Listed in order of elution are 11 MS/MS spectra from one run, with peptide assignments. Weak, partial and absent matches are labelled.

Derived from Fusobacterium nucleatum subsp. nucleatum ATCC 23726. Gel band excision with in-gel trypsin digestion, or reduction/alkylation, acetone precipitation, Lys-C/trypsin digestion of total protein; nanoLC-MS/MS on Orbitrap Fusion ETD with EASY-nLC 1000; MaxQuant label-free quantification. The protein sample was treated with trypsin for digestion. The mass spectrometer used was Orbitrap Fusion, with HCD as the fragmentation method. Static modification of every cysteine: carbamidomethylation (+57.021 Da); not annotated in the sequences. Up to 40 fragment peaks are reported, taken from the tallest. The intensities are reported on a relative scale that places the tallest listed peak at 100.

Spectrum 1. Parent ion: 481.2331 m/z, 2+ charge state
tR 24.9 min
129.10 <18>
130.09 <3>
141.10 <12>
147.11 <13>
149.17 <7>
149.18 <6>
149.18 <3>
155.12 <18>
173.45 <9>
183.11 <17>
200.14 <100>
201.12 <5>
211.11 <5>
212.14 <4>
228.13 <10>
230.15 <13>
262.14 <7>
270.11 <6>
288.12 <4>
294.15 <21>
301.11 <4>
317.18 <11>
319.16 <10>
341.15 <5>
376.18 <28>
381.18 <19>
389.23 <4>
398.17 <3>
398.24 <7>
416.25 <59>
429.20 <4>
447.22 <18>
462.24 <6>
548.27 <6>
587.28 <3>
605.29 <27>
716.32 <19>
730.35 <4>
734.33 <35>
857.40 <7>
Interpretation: NIEGTAGGDK
Confidence: 99%
Bond coverage: 8 of 9
From protein: Autotransporter beta-domain protein (HMPREF0397_1159, D5RD74)
Marked peaks: 129.10 y1-H2O; 130.09 y1-NH3; 147.11 y1; 200.14 a2; 211.11 b2-NH3; 228.13 b2; 262.14 y2; 270.11 internal EGT-H2O; 288.12 internal EGT; 301.11 internal AGGD; 319.16 y3; 376.18 y4; 447.22 y5; 548.27 y6; 587.28 y7-H2O; 605.29 y7; 716.32 y8-H2O; 734.33 y8

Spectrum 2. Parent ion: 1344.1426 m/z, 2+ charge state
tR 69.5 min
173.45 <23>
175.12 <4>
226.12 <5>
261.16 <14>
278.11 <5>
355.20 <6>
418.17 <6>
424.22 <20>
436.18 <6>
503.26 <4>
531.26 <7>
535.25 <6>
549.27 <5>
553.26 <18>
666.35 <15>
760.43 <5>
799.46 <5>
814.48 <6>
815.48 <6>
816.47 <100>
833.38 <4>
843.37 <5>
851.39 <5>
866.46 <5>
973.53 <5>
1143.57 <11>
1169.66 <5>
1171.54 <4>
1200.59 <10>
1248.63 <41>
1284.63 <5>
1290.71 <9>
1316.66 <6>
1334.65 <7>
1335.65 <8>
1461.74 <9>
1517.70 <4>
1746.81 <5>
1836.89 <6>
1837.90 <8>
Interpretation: AGYGSISSQPEKEETEQSIIEYNK
Confidence: 90%
Bond coverage: 8 of 23
From protein: LytR/CpsA/Psr regulator C-terminal domain-containing protein (HMPREF0397_1146, D5RD61)
Marked peaks: 261.16 y2; 278.11 internal GYG; 355.20 internal PEK; 418.17 b5-H2O; 424.22 y3; 436.18 b5; 531.26 b6-H2O; 535.25 y4-H2O; 549.27 b6; 553.26 y4; 666.35 y5; 833.38 b9-H2O; 851.39 b9; 866.46 y7; 1836.89 y15; 1837.90 y15 iso1

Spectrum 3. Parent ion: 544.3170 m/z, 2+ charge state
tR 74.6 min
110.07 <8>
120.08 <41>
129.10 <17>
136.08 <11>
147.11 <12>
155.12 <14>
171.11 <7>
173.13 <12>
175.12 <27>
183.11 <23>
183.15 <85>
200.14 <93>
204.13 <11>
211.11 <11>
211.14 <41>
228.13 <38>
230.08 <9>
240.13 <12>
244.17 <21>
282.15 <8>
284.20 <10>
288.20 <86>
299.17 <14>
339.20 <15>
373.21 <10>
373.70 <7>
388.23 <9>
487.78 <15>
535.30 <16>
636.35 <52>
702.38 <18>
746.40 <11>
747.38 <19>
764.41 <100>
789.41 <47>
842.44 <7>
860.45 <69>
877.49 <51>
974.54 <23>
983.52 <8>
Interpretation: IPIQTFVNR
Confidence: 99%
Bond coverage: 7 of 8
From protein: M18 family aminopeptidase (HMPREF0397_1392, D5RDV7)
Marked peaks: 120.08 imm. F; 175.12 y1; 183.15 a2; 211.14 b2; 339.20 internal PIQ; 373.70 y6-H2O^2+; 388.23 y3; 487.78 y8^2+; 535.30 y4; 636.35 y5; 746.40 y6-H2O; 747.38 y6-NH3; 764.41 y6; 877.49 y7; 974.54 y8
Probable second peptide in the scan: NLASGLEDIR, 2+, precursor 544.29. Ions: 228.13 b2; 288.20 y2; 299.17 b3; 702.38 y6; 789.41 y7; 860.45 y8

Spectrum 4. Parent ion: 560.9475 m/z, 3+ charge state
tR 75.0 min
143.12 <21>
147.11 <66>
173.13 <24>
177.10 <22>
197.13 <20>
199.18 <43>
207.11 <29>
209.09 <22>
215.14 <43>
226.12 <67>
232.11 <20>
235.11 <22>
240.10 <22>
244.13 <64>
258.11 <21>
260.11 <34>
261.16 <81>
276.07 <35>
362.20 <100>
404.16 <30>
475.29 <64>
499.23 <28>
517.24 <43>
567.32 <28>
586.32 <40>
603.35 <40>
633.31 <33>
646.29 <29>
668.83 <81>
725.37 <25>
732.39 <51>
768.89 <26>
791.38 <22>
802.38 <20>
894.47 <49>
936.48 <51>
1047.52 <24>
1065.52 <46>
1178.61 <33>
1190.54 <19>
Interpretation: VCDKLEGFEQLTNK
Confidence: 99%
Bond coverage: 12 of 13
From protein: ParB/Sulfiredoxin domain-containing protein (HMPREF0397_1791, D5RF06)
Marked peaks: 147.11 y1; 197.13 internal LT-H2O; 215.14 internal LT; 232.11 a2; 240.10 internal EQ-H2O; 244.13 y2-NH3; 258.11 internal EQ; 260.11 b2; 261.16 y2; 276.07 internal CD; 362.20 y3; 404.16 internal CDK; 475.29 y4; 517.24 internal CDKL; 586.32 y5-NH3; 603.35 y5; 732.39 y6; 791.38 y13^2+; 802.38 b7; 936.48 y8; 1047.52 y9-H2O; 1065.52 y9; 1178.61 y10

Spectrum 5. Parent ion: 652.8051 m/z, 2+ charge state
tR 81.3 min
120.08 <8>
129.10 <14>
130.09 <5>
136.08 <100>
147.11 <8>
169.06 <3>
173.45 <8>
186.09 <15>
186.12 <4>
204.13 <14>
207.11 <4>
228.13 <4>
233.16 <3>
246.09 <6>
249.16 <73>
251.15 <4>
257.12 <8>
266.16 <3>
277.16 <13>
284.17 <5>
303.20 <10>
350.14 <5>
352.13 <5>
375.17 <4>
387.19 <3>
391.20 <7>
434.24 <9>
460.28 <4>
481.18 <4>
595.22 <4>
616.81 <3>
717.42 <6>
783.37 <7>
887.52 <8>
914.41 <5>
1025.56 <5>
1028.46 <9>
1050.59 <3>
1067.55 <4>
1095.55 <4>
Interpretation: YINMEGYMVGK
Confidence: 99%
Bond coverage: 7 of 10
From protein: Pyridine nucleotide-disulfide oxidoreductase (HMPREF0397_0780, D5RC45)
Marked peaks: 129.10 y1-H2O; 130.09 y1-NH3; 136.08 imm. Y; 147.11 y1; 186.12 y2-H2O; 204.13 y2; 228.13 internal IN; 246.09 internal NM; 249.16 a2; 277.16 b2; 303.20 y3; 350.14 internal EGY; 352.13 internal GYM; 391.20 b3; 434.24 y4; 481.18 internal MEGY; 783.37 y7; 914.41 y8; 1028.46 y9

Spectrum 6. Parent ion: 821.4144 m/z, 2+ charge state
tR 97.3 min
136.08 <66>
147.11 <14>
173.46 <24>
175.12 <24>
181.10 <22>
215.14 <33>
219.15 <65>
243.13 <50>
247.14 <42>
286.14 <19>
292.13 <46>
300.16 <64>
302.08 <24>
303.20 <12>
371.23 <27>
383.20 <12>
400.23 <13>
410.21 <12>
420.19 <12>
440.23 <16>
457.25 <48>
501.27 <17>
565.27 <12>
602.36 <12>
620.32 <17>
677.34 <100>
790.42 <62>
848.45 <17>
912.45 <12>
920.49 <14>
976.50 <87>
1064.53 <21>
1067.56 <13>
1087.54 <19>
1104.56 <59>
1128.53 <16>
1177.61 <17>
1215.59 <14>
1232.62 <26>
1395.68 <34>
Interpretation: FVYQQWLGYGPQR
Confidence: 99%
Bond coverage: 10 of 12
From protein: Glycosyltransferase, group 2 family protein (HMPREF0397_2064, D5RFS9)
Marked peaks: 136.08 imm. Y; 175.12 y1; 219.15 a2; 247.14 b2; 292.13 internal YQ; 383.20 y3-NH3; 400.23 y3; 410.21 b3; 420.19 internal YQQ; 440.23 y4-NH3; 457.25 y4; 620.32 y5; 677.34 y6; 790.42 y7; 976.50 y8; 1087.54 y9-NH3; 1104.56 y9; 1215.59 y10-NH3; 1232.62 y10; 1395.68 y11

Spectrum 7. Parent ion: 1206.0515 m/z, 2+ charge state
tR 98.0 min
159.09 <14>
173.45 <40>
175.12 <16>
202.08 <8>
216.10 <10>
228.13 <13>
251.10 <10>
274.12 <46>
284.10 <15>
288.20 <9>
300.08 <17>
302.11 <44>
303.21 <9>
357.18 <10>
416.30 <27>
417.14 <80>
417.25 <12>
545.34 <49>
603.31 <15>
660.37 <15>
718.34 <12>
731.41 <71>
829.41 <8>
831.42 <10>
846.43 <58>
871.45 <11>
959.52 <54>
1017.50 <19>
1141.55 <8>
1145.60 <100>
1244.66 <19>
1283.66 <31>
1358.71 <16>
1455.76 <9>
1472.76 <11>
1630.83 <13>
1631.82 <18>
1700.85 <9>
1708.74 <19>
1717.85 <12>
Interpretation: DWDYNSGTNNVWLDADELRK
Confidence: 99%
Bond coverage: 15 of 19
From protein: UDP-N-acetylglucosamine 4,6-dehydratase (pseB, D5RFG3)
Marked peaks: 159.09 imm. W; 202.08 internal NS; 216.10 internal TN; 274.12 a2; 284.10 b2-H2O; 302.11 b2; 303.21 y2; 416.30 y3; 417.14 b3; 545.34 y4; 660.37 y5; 731.41 y6; 829.41 y7-NH3; 846.43 y7; 959.52 y8; 1145.60 y9; 1244.66 y10; 1358.71 y11; 1472.76 y12; 1630.83 y14; 1631.82 y14 iso1; 1717.85 y15

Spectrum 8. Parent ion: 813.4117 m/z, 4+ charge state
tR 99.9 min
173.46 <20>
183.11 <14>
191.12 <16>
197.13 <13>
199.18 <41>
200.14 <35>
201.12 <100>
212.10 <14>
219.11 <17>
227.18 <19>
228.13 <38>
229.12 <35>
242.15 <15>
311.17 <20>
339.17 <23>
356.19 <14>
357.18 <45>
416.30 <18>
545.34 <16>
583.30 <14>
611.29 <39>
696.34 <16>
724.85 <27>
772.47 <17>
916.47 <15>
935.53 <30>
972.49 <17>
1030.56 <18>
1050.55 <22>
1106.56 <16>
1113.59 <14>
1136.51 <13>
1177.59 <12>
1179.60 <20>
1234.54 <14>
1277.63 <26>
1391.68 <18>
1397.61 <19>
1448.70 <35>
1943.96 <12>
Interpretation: DIQLNIPNVYHPSTPIGPDEDYNLEIRK
Confidence: 90%
Bond coverage: 12 of 27
From protein: Serine--tRNA ligase (serS, Q8RH11)
Marked peaks: 200.14 y3-NH3^2+; 201.12 a2; 212.10 internal PN; 228.13 internal LN; 229.12 b2; 242.15 internal IQ; 311.17 internal PNV; 339.17 b3-H2O; 356.19 internal QLN; 357.18 b3; 416.30 y3; 545.34 y4; 611.29 internal PNVYH; 696.34 y11^2+; 724.85 y12^2+; 772.47 y6; 935.53 y7; 972.49 y17^2+; 1050.55 y8; 1179.60 y9; 1277.63 y22^2+; 1391.68 y11; 1448.70 y12; 1943.96 y17

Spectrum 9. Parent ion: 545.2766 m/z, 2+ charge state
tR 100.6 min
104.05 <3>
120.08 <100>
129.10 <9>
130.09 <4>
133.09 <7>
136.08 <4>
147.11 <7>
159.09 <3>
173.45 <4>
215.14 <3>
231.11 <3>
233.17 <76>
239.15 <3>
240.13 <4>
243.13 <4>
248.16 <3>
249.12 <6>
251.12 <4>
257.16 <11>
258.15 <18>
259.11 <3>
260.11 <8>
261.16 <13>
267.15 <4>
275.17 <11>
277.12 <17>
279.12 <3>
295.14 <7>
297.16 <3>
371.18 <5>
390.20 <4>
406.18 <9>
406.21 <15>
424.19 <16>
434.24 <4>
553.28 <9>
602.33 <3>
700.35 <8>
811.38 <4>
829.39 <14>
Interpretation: FIEFFMQK
Confidence: 99%
Bond coverage: 6 of 7
From protein: Alanine--tRNA ligase (alaS, Q8RFJ8)
Marked peaks: 104.05 imm. M; 120.08 imm. F; 129.10 y1-H2O; 130.09 y1-NH3; 147.11 y1; 215.14 internal IE-CO; 233.17 a2; 243.13 internal IE; 249.12 internal EF-CO; 251.12 internal FM-CO; 257.16 y2-H2O; 258.15 y2-NH3; 259.11 internal EF-H2O; 260.11 internal MQ; 261.16 b2; 267.15 internal FF-CO; 275.17 y2; 277.12 internal EF; 279.12 internal FM; 295.14 internal FF; 390.20 b3; 406.18 internal EFF-H2O; 406.21 y3; 424.19 internal EFF; 553.28 y4; 700.35 y5; 811.38 y6-H2O; 829.39 y6

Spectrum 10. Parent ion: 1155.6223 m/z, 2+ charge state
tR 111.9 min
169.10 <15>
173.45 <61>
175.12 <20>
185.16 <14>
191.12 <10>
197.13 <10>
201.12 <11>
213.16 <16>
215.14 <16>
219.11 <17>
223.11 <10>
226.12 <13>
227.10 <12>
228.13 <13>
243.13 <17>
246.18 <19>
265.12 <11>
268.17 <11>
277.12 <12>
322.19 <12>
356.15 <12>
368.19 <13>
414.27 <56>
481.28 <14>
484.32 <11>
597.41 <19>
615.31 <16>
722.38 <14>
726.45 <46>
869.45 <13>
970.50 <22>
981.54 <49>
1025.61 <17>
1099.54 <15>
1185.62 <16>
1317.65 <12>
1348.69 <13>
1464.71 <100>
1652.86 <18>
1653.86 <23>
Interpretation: YTYNSTLVNSLNLSLNVPAVK
Confidence: 60%
Marked peaks: 246.18 y2; 265.12 b2; 414.27 y4

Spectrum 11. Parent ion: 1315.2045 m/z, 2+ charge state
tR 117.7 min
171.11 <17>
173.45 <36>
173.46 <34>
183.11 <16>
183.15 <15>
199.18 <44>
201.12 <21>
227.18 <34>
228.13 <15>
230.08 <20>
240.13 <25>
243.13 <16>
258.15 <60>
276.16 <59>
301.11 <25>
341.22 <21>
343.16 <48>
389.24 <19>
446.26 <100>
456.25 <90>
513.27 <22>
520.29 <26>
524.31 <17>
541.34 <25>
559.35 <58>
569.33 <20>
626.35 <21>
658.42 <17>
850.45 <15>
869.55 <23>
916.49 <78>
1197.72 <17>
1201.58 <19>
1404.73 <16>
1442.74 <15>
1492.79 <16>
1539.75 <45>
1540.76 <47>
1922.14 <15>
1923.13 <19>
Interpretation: LLNDLPFDERVEGTVATTVIGIEK
Confidence: 90%
Bond coverage: 9 of 23
From protein: Dihydropteroate synthase (folP, D5RF44)
Marked peaks: 171.11 internal VA; 183.11 internal TV-H2O; 199.18 a2; 201.12 internal TV; 227.18 b2; 228.13 internal LN; 230.08 internal ND; 243.13 internal IE; 258.15 y2-H2O; 276.16 y2; 341.22 b3; 343.16 internal LND; 389.24 y3; 446.26 y4; 456.25 b4; 541.34 y5-H2O; 559.35 y5; 569.33 b5; 658.42 y6